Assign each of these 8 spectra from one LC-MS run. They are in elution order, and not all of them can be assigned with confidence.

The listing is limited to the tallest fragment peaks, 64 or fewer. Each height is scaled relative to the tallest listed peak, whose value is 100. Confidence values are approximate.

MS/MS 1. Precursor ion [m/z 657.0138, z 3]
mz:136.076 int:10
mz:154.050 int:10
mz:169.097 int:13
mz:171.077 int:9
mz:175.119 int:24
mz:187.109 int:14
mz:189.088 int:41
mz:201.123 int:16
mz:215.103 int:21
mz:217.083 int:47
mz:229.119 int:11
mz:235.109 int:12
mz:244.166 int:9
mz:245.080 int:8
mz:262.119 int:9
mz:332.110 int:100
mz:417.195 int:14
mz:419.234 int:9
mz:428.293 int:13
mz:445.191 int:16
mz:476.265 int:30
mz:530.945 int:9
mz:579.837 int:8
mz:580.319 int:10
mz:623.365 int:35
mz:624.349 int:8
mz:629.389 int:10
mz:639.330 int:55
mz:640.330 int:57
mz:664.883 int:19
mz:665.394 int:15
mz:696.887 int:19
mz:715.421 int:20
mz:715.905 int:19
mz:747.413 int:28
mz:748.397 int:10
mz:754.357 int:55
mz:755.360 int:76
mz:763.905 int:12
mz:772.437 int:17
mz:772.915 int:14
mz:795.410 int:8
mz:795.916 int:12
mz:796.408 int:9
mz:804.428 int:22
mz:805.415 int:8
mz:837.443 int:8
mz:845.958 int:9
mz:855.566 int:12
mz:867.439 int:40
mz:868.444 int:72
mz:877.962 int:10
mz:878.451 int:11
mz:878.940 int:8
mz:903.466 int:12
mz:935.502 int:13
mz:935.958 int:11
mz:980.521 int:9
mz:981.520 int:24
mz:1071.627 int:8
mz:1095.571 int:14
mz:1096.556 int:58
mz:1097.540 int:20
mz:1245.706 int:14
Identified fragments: 175.119 [y1 +R], 855.566 [y7], 428.293 [y7^2], 579.837 [y10^2 +STD], 1245.706 [y11 +S], 623.365 [y11^2], 696.887 [y12^2 +M(+15.99)], 747.413 [y13^2 +T], 804.428 [y14^2 +N], 877.962 [y15^2 +F], 215.103 [b2 +VD], 664.883 [y12-64^2], 795.410 [y14-18^2], 795.916 [y14-17^2], 845.958 [y15-64^2], 187.109 [a2]
Possible peptides:
1) VDFNTM(+15.99)SSTDLLNALK(+28.03)R (80%)
Measured neutral mass: 1968.020 Da

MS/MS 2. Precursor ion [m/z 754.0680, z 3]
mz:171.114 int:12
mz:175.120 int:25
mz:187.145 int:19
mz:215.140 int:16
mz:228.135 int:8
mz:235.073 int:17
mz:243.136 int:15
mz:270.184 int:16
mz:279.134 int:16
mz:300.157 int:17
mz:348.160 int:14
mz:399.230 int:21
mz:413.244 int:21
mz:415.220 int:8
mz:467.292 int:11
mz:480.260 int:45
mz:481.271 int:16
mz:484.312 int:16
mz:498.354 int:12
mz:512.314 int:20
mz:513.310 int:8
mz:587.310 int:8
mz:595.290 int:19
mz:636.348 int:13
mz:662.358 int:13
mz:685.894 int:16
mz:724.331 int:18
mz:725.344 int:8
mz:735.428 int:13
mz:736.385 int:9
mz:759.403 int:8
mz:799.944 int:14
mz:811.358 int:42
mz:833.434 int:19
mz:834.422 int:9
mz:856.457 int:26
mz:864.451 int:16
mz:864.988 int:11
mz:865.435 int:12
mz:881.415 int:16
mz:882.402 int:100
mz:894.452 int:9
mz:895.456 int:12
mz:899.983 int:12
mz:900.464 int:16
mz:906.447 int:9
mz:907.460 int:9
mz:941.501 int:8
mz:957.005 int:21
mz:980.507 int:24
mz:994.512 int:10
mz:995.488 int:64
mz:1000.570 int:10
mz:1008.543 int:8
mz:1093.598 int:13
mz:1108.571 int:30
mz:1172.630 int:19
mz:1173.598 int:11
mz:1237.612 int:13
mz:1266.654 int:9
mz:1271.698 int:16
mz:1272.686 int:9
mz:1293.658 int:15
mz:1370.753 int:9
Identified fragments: 175.120 [y1 +R], 1000.570 [y9], 1172.630 [y11 +GD], 1271.698 [y12 +V], 636.348 [y12^2], 1370.753 [y13 +V], 685.894 [y13^2], 735.428 [y14^2 +V], 799.944 [y15^2 +E], 864.451 [y16^2 +E], 899.983 [y17^2 +A], 957.005 [y18^2 +N], 235.073 [b2 +M(+15.99)S], 348.160 [b3 +I]
Possible peptides:
1) M(+15.99)SINAEEVVVGDLVEVK(+28.03)GGDR (80%)
Measured neutral mass: 2259.182 Da

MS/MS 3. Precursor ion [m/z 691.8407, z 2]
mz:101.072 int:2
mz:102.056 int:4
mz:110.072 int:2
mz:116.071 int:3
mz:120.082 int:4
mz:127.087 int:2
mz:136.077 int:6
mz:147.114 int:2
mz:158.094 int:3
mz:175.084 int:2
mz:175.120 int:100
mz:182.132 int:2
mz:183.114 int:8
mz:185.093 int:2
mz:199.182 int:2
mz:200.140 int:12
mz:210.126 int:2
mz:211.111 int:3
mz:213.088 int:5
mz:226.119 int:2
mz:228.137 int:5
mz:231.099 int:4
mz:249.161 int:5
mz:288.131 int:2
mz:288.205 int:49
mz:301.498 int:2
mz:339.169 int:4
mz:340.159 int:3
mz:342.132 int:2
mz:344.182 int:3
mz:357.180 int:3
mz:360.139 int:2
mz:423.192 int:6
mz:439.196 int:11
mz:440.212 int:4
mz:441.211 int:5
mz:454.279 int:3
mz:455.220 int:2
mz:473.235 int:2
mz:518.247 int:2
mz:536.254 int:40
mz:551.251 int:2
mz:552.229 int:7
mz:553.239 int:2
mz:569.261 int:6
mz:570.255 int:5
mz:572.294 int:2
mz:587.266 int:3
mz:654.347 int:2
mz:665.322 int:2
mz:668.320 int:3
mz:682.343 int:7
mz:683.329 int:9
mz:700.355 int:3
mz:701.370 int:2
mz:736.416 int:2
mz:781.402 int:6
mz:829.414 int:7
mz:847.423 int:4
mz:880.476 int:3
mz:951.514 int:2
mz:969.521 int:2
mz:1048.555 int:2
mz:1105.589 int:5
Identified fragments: 175.120 [y1 +R], 288.205 [y2 +L], 439.196 [y3 +C(+47.98)], 536.254 [y4 +P], 683.329 [y5 +F], 228.137 [b2 +QV], 357.180 [b3 +E], 587.266 [b5 +TE], 700.355 [b6 +L], 847.423 [b7 +F], 158.094 [y1-17], 210.126 [b2-18], 211.111 [b2-17], 339.169 [b3-18], 440.212 [b4-18], 569.261 [b5-18], 682.343 [b6-18], 829.414 [b7-18], 101.072 [a1], 200.140 [a2], 213.088 [internal ET-18], 231.099 [internal ET], 344.182 [internal TEL], 102.056 [imm(E)], 120.082 [imm(F)]
Possible peptides:
1) QVETELFPC(+47.98)LR (90%)
Calculated mass: 1381.6548 Da | Share of listed intensity explained: 72% | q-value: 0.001 | Measured neutral mass: 1381.667 Da

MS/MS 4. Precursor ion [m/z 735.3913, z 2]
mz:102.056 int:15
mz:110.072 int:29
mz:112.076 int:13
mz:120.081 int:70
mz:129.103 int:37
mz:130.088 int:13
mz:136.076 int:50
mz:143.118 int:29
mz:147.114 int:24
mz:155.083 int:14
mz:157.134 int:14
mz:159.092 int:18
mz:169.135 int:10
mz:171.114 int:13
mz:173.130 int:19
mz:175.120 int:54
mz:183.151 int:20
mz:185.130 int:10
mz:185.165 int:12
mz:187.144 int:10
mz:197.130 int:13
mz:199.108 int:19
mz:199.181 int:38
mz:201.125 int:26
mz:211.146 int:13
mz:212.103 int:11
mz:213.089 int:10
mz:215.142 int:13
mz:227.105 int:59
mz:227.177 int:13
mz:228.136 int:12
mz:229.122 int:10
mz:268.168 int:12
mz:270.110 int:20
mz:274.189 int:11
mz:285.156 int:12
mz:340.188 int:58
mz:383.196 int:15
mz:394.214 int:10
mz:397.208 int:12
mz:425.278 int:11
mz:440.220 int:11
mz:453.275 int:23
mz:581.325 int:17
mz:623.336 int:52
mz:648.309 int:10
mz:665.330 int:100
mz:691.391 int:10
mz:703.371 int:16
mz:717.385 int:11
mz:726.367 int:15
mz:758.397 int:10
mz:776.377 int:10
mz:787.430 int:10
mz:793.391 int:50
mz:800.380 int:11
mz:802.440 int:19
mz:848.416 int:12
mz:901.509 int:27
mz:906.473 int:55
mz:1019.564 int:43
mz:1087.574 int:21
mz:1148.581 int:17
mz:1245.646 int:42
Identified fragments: 175.120 [y1 +R], 703.371 [y6], 802.440 [y7 +V], 901.509 [y8 +V], 1087.574 [y10 +GE], 270.110 [b3 +(+27.99)-GSP], 383.196 [b4 +L], 440.220 [b5 +G], 726.367 [precursor-18^2], 102.056 [imm(E)]
Possible peptides:
1) (+27.99)-GSPLGEVVEQGITR (40%)
Measured neutral mass: 1468.768 Da

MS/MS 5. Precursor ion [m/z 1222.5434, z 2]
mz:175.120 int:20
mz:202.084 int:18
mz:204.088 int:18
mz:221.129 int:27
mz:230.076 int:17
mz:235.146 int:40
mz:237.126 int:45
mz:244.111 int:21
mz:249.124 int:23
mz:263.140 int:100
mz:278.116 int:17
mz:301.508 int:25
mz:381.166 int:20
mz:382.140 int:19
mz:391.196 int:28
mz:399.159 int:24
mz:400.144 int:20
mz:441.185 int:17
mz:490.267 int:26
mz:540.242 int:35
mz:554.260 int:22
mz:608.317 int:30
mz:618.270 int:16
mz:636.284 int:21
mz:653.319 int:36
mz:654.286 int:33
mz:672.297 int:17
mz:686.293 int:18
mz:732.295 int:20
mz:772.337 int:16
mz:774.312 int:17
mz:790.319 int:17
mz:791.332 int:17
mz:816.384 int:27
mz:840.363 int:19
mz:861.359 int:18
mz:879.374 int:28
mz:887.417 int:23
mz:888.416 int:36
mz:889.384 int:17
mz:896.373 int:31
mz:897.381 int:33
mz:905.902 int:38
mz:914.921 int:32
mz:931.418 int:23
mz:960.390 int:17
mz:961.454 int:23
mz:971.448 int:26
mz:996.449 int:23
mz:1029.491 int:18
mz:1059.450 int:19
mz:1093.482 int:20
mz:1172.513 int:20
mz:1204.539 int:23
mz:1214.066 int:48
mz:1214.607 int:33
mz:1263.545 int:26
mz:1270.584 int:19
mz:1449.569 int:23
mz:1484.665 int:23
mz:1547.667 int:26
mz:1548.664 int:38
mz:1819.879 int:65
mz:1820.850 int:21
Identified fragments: 237.126 [y2 +FA], 540.242 [y5 +N(+0.98)ST], 654.286 [y6 +N], 840.363 [y7 +W], 897.381 [y8 +G], 996.449 [y9 +V], 263.140 [b2 +VY], 490.267 [b4 +IN], 653.319 [b5 +Y], 816.384 [b6 +Y], 931.418 [b7 +D], 1263.545 [b10 +M(+15.99)NA], 1547.667 [b13 +ANV], 879.374 [y8-18], 1093.482 [y10-17], 1270.584 [b11-64], 235.146 [a2], 1548.664 [b13 isotope]
Possible peptides:
1) VYINYYDM(+15.99)NAANVGWNN(+0.98)STFA (75%)
2) VYINYYDM(+15.99)NAANVGWN(+0.98)NSTFA (20%)
Same sequence; the site is what is uncertain.
Measured neutral mass: 2443.072 Da

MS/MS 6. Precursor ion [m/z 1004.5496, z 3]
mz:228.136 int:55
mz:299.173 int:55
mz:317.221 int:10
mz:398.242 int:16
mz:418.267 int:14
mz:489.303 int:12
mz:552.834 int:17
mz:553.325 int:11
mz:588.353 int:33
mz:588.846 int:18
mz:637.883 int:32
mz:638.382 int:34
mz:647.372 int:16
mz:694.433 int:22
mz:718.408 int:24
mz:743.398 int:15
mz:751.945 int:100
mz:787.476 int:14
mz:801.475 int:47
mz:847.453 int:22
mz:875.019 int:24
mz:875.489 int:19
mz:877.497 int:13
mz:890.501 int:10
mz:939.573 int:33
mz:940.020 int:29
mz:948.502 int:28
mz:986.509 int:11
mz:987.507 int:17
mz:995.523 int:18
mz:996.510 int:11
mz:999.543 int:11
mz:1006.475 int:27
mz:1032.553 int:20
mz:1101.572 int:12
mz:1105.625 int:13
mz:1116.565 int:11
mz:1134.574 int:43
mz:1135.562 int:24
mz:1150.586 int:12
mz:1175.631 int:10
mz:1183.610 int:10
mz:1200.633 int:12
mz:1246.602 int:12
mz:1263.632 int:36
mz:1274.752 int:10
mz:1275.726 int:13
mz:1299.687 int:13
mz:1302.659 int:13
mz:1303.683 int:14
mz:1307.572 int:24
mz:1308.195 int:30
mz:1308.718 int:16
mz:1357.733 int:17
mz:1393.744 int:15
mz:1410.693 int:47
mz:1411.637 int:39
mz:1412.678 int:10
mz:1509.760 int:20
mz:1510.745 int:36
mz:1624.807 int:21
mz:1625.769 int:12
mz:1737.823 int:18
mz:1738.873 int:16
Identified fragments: 317.221 [y3 +AVK], 418.267 [y4 +T], 489.303 [y5 +A], 647.372 [y7 +SA], 718.408 [y8 +A], 847.453 [y9 +E], 948.502 [y10 +T], 1134.574 [y12 +EG], 1263.632 [y13 +E], 1410.693 [y14 +F], 1509.760 [y15 +V], 1624.807 [y16 +D], 1737.823 [y17 +L], 228.136 [b2 +NL], 299.173 [b3 +A], 398.242 [b4 +V], 552.834 [b10^2], 588.353 [b11^2 +A], 1274.752 [b12 +V], 637.883 [b12^2], 694.433 [b13^2 +L], 751.945 [b14^2 +D], 801.475 [b15^2 +V], 875.019 [b16^2 +F], 1032.553 [b19^2 +EEG], 987.507 [y11-18], 1116.565 [y12-18], 1246.602 [y13-17], 995.523 [b18-17^2], 638.382 [b12^2 isotope]
Possible peptides:
1) NLAVSQVVHK(+28.03)AVLDVFEEGTEASAATAVK (85%)
Calculated mass: 3010.5975 Da | Share of listed intensity explained: 59% | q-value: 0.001 | Measured neutral mass: 3010.627 Da

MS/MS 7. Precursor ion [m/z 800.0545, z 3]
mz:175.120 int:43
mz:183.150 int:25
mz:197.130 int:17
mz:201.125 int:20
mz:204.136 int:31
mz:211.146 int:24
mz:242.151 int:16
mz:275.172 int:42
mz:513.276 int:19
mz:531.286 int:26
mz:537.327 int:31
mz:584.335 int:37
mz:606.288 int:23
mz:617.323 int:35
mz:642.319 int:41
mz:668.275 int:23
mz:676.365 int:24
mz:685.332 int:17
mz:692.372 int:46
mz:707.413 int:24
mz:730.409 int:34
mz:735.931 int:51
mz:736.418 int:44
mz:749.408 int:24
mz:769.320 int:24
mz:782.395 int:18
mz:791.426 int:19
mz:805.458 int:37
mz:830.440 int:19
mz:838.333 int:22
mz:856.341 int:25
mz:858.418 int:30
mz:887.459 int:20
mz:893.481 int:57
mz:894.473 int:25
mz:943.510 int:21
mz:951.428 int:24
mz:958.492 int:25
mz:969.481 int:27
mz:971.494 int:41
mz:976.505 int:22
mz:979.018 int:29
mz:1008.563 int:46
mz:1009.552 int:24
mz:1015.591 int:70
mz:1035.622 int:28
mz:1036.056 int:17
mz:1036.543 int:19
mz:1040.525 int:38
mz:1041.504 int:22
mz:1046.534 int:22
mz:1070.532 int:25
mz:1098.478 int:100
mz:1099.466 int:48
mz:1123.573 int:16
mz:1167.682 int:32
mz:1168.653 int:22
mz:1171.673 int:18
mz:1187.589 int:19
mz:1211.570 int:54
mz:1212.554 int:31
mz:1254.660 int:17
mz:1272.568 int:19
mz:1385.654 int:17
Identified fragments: 204.136 [y2 +GK], 275.172 [y3 +A], 617.323 [y6 +NEV], 730.409 [y7 +L], 893.481 [y8 +Y], 1040.525 [y9 +M(+15.99)], 1187.589 [y10 +F], 668.275 [b6], 769.320 [b7 +T], 856.341 [b8 +S], 1098.478 [b10 +LE], 1211.570 [b11 +L], 606.288 [b11^2], 642.319 [y11-17^2], 838.333 [b8-18], 951.428 [b9-18]
Possible peptides:
1) DGT(+27.99)THQTSLELFM(+15.99)YLNEVAGK (15%)
2) DGTT(+27.99)HQTSLELFM(+15.99)YLNEVAGK (10%)
3) (+27.99)-DGTTHQTSLELFM(+15.99)YLNEVAGK (5%)
Same sequence; the site is what is uncertain.
Measured neutral mass: 2397.142 Da

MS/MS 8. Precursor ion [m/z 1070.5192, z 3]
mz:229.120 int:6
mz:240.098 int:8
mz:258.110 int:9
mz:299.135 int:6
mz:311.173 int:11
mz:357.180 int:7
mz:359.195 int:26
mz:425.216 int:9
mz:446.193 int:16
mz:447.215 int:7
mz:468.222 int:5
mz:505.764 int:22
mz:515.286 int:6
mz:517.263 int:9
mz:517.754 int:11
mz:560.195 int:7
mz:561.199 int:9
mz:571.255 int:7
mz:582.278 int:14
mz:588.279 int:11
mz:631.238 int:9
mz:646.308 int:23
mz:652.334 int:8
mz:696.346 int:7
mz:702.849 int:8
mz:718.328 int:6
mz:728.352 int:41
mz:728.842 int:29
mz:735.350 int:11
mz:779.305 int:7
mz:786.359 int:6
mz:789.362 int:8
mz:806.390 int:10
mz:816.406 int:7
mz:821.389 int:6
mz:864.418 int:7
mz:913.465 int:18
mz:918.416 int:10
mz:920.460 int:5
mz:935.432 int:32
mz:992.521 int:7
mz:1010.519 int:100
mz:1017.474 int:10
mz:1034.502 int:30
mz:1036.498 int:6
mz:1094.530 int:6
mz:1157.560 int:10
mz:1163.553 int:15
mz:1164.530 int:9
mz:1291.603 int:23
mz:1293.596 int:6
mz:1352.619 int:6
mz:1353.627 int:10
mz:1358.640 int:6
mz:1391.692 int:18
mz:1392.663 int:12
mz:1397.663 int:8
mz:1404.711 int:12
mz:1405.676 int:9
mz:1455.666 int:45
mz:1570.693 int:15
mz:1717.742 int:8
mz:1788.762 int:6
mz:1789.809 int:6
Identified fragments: 806.390 [y7], 1034.502 [y9 +EV], 517.754 [y9^2], 1163.553 [y10 +E], 582.278 [y10^2], 789.362 [y7-17], 1017.474 [y9-17]
Possible peptides:
1) EELKKVC(+57.02)QEMYLTYGDGEEVGGMWVEK via the M+2 peak (45%)
Measured neutral mass: 3208.536 Da (M+2 peak)

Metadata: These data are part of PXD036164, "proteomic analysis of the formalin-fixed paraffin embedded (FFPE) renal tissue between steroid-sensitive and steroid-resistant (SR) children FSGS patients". Taxonomy: Homo sapiens. Pediatric focal segmental glomerulosclerosis patients were compared by steroid response to find proteins and pathways linked to steroid resistance. Formalin-fixed paraffin-embedded renal biopsies from steroid-sensitive and steroid-resistant patients were profiled by label-free LC-MS/MS proteomics. Sample details: material: kidney biopsy, formalin-fixed paraffin-embedded; clinical group: focal segmental glomerulosclerosis (children). Proteins were proteolysed with trypsin. Mass spectrometer: Q Exactive HF. Fragmentation method: HCD.